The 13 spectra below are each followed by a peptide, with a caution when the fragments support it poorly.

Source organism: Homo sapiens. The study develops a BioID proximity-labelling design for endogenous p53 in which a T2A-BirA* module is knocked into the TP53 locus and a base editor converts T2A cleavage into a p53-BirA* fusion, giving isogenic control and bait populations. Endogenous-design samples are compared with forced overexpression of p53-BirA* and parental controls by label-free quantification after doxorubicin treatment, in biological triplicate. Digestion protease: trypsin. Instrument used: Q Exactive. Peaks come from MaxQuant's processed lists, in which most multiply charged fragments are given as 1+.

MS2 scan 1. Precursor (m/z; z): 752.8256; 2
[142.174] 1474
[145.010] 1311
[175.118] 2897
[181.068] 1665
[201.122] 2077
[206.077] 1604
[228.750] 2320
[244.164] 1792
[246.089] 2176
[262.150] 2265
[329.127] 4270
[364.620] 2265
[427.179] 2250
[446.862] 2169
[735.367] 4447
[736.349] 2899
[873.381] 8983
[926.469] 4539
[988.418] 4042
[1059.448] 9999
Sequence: NMTVADSGTNHDSR [0.90]
Modified residues: none
Precursor mass error: -0.4 ppm
Bonds covered: 6 of 13
Protein match: Periplakin (PPL, O60437)
Explained peaks:
- y(1), 175.118
- y(2), 262.150
- y(8), 873.381
- y(9), 988.418
- y(10), 1059.448
- b(2), 246.089
- b(3)-H2O, 329.127
- TV internal, 201.122

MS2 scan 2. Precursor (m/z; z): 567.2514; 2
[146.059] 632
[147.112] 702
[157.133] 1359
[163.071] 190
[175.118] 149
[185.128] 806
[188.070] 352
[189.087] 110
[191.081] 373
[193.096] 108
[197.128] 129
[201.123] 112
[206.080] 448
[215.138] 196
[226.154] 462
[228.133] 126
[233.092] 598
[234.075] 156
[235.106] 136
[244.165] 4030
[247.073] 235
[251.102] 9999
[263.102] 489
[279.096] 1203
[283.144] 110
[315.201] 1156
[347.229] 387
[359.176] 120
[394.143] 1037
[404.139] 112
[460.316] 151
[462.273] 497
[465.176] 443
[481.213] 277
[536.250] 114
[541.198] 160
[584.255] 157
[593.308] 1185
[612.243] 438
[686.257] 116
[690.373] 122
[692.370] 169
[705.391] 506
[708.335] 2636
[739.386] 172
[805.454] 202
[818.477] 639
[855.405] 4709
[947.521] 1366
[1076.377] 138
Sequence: DYFDMFAPK [0.99]
Modified residues: none
Precursor mass error: -1.5 ppm
Bonds covered: 7 of 8
Protein match: Paxillin (PXN, P49023)
Explained peaks:
- y(1), 147.112
- y(2), 244.165
- y(3), 315.201
- y(4), 462.273
- y(5), 593.308
- y(6), 708.335
- y(7), 855.405
- b(2), 279.096
- y(2)-H2O, 226.154
- a(2), 251.102
- FD-CO internal, 235.106
- DM internal, 247.073
- FD internal, 263.102
- FDM internal, 394.143
- DMFA internal, 465.176

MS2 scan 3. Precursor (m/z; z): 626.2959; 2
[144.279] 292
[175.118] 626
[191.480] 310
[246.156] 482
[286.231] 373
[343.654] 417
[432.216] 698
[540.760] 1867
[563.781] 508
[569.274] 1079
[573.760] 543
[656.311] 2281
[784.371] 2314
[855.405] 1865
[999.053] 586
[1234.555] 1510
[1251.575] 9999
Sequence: GGGPQAQSHGEAR [0.99]
Modified residues: none
Precursor mass error: +1.6 ppm
Bonds covered: 8 of 12
Protein match: 7SK snRNA methylphosphate capping enzyme (MEPCE, Q7L2J0)
Explained peaks:
- y(1), 175.118
- y(2), 246.156
- y(4), 432.216
- y(5), 569.274
- y(6), 656.311
- y(7), 784.371
- y(8), 855.405
- y(10)++, 540.760
- precursor, 1251.575

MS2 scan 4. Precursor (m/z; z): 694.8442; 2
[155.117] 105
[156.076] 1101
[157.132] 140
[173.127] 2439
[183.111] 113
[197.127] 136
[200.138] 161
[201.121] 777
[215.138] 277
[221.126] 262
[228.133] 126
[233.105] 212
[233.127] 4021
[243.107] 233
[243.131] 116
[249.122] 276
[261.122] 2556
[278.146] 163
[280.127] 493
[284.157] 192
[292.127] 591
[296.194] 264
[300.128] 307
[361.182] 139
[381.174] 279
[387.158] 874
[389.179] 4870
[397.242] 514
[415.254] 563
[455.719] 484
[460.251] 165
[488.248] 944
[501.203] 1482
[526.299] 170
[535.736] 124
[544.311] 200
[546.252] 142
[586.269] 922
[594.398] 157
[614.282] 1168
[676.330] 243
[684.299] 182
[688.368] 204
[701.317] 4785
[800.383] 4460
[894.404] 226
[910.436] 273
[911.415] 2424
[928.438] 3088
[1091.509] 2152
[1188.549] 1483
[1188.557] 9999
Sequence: TVEDAGQYLHQK [0.45] / something else [0.55]
Explained peaks:
- y(5), 688.368
- y(10), 1188.557
- b(2), 201.121
- b(7), 701.317
- y(10)-NH3++, 586.269
- b(2)-H2O, 183.111
- a(2), 173.127

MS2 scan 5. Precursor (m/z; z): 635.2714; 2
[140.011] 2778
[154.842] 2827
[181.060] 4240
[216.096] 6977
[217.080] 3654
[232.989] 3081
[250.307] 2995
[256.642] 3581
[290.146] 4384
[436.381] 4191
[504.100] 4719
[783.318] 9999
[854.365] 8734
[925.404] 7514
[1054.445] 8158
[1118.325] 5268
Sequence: SQGKDDDSFDR [0.60] / something else [0.40]
Explained peaks:
- y(2), 290.146
- y(9), 1054.445
- b(2), 216.096

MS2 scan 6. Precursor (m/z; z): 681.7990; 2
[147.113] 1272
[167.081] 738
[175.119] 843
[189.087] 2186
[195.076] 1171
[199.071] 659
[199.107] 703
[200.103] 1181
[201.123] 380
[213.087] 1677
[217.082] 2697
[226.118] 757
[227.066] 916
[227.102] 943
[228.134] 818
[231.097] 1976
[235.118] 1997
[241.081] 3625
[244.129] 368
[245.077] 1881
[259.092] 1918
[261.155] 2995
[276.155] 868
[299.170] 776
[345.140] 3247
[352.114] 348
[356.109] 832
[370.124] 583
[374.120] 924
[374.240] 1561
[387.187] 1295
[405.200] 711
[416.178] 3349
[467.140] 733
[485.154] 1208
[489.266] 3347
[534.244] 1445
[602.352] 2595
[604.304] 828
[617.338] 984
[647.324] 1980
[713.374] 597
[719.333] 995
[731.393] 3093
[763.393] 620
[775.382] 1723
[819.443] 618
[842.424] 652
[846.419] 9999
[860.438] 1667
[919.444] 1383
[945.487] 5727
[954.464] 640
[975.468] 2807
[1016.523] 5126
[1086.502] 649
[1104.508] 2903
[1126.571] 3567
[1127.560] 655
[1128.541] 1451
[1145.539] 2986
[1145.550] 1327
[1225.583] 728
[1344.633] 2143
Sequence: EEEDEELDLNK [0.99]
Modified residues: none
Precursor mass error: +0.0 ppm
Bonds covered: 9 of 10
Protein match: Wings apart-like protein homolog (WAPL, Q7Z5K2)
Explained peaks:
- y(1), 147.113
- y(2), 261.155
- y(3), 374.240
- y(4), 489.266
- y(5), 602.352
- y(6), 731.393
- y(7), 860.438
- y(8), 975.468
- y(9), 1104.508
- b(2), 259.092
- y(2)-NH3, 244.129
- y(6)-H2O, 713.374
- y(7)-H2O, 842.424
- y(9)-H2O, 1086.502
- b(2)-H2O, 241.081
- b(3)-H2O, 370.124
- b(4)-H2O, 485.154
- a(2), 231.097
- EED-H2O internal, 356.109
- EED internal, 374.120

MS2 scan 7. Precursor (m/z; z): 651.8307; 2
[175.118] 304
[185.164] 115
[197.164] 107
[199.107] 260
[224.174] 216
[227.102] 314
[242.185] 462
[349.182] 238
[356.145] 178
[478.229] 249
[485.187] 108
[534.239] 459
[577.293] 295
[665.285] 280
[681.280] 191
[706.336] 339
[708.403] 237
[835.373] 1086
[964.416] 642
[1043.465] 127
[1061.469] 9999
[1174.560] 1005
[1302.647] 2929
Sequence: KLPEEEVESSR [0.99]
Modified residues: none
Precursor mass error: +0.4 ppm
Bonds covered: 9 of 10
Protein match: Pericentriolar material 1 protein (PCM1, Q15154)
Explained peaks:
- y(1), 175.118
- y(3), 349.182
- y(4), 478.229
- y(5), 577.293
- y(6), 706.336
- y(7), 835.373
- y(8), 964.416
- y(9), 1061.469
- y(10), 1174.560
- b(2), 242.185
- y(9)-H2O, 1043.465
- b(2)-H2O, 224.174
- precursor, 1302.647
- PE-CO internal, 199.107
- PE internal, 227.102
- PEE internal, 356.145
- PEEE internal, 485.187

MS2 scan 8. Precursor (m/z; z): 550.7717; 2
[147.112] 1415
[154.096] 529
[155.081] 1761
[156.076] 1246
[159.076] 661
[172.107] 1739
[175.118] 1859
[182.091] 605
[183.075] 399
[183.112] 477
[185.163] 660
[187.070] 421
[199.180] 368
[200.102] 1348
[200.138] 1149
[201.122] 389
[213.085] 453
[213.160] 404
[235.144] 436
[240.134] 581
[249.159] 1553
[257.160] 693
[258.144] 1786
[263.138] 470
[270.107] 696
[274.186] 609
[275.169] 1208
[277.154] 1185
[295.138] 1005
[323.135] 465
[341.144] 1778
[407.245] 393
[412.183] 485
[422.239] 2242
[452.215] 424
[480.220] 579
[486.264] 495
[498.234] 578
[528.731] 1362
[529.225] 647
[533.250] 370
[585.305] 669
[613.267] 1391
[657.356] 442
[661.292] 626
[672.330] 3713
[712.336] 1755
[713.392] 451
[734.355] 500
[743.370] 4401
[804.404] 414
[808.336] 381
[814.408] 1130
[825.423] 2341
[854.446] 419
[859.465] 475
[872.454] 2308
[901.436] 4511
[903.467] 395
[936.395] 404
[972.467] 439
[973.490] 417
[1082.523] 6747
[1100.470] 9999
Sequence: QASAASYFQK [0.99]
Modified residues: none
Precursor mass error: -0.9 ppm
Bonds covered: 9 of 9
Protein match: WD repeat and HMG-box DNA-binding protein 1 (WDHD1, O75717)
Explained peaks:
- y(1), 147.112
- y(2), 275.169
- y(3), 422.239
- y(4), 585.305
- y(5), 672.330
- y(6), 743.370
- y(7), 814.408
- y(8), 901.436
- y(9), 972.467
- b(2), 200.102
- y(2)-H2O, 257.160
- y(2)-NH3, 258.144
- b(2)-H2O, 182.091
- b(2)-NH3, 183.075
- b(3)-NH3, 270.107
- b(4)-NH3, 341.144
- b(5)-NH3, 412.183
- b(6)-H2O, 498.234
- b(7)-H2O, 661.292
- a(2), 172.107

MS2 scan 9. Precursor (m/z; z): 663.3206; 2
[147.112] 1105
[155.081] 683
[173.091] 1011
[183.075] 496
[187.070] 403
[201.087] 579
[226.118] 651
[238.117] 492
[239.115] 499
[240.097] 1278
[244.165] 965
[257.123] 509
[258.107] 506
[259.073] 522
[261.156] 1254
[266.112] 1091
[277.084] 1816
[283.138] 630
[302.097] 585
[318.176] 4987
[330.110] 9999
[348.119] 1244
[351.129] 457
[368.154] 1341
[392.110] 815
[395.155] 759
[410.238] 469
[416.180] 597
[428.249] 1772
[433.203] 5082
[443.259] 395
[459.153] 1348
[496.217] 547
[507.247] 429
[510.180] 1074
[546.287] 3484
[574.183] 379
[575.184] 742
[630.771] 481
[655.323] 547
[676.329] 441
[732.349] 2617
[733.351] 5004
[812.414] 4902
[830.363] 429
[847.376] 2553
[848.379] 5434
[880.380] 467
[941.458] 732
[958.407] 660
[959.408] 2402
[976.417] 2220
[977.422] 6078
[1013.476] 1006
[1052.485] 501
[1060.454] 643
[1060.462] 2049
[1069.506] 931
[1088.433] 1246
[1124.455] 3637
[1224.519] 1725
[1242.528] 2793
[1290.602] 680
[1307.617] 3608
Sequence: QQQEPTGEPSPK [0.99]
Modified residues: none
Precursor mass error: +0.6 ppm
Bonds covered: 6 of 11
Protein match: High mobility group protein HMGI-C (HMGA2, P52926)
Explained peaks:
- y(1), 147.112
- y(2), 244.165
- y(4), 428.249
- y(8), 812.414
- y(9), 941.458
- y(10), 1069.506
- b(2), 257.123
- y(4)-H2O, 410.238
- y(10)-NH3, 1052.485
- b(2)-H2O, 239.115
- b(2)-NH3, 240.097
- b(3)-NH3, 368.154
- b(4)-H2O, 496.217
- b(8)-H2O, 880.380
- b(9)-H2O, 977.422

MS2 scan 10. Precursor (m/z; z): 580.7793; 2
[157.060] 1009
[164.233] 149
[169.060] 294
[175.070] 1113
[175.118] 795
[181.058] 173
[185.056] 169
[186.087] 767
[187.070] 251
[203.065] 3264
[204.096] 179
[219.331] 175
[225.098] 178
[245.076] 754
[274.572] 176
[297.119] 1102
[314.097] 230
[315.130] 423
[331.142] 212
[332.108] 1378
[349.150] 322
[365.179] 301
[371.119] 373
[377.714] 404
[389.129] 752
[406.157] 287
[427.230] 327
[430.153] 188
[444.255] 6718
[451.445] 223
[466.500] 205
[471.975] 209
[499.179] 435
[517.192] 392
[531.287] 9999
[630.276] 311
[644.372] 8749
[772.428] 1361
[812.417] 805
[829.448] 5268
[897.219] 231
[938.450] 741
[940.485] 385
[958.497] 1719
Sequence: SDEGQLSPATR [0.99]
Modified residues: none
Precursor mass error: -2.5 ppm
Bonds covered: 7 of 10
Protein match: Plectin (PLEC, Q15149)
Explained peaks:
- y(1), 175.118
- y(4), 444.255
- y(5), 531.287
- y(6), 644.372
- y(7), 772.428
- y(8), 829.448
- y(9), 958.497
- b(2), 203.065
- b(3), 332.108
- b(4), 389.129
- b(5), 517.192
- b(6), 630.276
- y(4)-NH3, 427.230
- y(7)-H2O++, 377.714
- y(8)-NH3, 812.417
- y(9)-H2O, 940.485
- b(2)-H2O, 185.056
- b(3)-H2O, 314.097
- b(4)-H2O, 371.119
- b(5)-H2O, 499.179
- a(2), 175.070
- EG-H2O internal, 169.060
- GQ internal, 186.087
- EG internal, 187.070
- DE internal, 245.076
- EGQ-H2O internal, 297.119
- EGQ internal, 315.130
- DEGQ internal, 430.153

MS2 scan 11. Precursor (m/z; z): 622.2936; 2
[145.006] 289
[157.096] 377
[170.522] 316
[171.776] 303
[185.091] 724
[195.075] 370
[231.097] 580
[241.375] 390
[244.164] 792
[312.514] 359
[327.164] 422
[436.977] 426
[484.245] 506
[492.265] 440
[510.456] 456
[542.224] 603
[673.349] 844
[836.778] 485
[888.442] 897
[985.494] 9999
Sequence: EEPSQNDISPK [0.90]
Modified residues: none
Precursor mass error: -0.1 ppm
Bonds covered: 4 of 10
Protein match: Nucleolar RNA helicase 2 (DDX21, Q9NR30)
Explained peaks:
- y(2), 244.164
- y(6), 673.349
- y(8), 888.442
- y(9), 985.494
- y(9)-H2O++, 484.245
- a(2), 231.097
- PS-CO internal, 157.096
- PS internal, 185.091
- PSQND internal, 542.224

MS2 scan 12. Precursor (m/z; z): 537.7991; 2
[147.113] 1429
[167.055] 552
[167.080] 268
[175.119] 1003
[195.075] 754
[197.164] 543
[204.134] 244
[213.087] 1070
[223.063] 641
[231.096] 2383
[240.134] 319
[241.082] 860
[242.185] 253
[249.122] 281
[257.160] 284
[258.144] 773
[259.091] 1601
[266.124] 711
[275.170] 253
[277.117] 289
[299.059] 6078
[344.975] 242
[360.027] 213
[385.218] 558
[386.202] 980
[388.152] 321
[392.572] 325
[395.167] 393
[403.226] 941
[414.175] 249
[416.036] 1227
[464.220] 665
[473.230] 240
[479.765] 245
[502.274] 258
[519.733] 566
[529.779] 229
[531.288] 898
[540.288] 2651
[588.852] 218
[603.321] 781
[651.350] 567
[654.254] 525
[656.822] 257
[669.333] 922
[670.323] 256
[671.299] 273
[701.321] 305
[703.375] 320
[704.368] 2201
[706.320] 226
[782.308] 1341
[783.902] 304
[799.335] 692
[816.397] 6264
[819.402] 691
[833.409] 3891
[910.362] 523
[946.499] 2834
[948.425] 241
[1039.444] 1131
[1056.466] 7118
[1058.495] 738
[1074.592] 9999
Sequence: KLETTAQQR [0.99]
Modified residues: none
Precursor mass error: +0.7 ppm
Bonds covered: 6 of 8
Protein match: Bifunctional 3'-5' exonuclease/ATP-dependent helicase WRN (WRN, Q14191)
Explained peaks:
- y(1), 175.119
- y(4), 502.274
- y(5), 603.321
- y(6), 704.368
- y(7), 833.409
- y(8), 946.499
- b(2), 242.185
- precursor, 1074.592

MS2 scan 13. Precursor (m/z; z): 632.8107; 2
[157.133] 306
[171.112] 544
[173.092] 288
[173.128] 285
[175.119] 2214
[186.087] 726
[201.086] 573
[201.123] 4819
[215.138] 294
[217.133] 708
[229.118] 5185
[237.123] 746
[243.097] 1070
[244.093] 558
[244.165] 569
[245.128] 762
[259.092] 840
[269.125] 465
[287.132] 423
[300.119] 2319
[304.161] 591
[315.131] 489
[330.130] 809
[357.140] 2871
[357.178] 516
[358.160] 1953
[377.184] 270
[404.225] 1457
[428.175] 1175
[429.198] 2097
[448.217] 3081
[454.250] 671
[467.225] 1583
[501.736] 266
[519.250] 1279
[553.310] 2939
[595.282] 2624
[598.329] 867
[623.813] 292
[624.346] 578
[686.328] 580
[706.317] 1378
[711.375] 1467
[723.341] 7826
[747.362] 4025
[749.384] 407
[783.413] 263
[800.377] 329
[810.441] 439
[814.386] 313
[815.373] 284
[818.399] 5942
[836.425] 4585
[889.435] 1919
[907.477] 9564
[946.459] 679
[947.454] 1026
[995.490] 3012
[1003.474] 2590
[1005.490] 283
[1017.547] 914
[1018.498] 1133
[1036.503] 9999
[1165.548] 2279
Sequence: VEEAIQQYER [0.99]
Modified residues: none
Precursor mass error: -2.1 ppm
Bonds covered: 9 of 9
Protein match: Kinesin-like protein KIF20B (KIF20B, Q96Q89)
Explained peaks:
- y(1), 175.119
- y(2), 304.161
- y(3), 467.225
- y(4), 595.282
- y(5), 723.341
- y(6), 836.425
- y(8), 1036.503
- y(9), 1165.548
- b(2), 229.118
- b(3), 358.160
- b(4), 429.198
- y(2)-NH3, 287.132
- y(5)-NH3, 706.317
- y(8)-H2O, 1018.498
- a(2), 201.123
- EA-CO internal, 173.092
- EA internal, 201.086
- EE internal, 259.092
- EEA internal, 330.130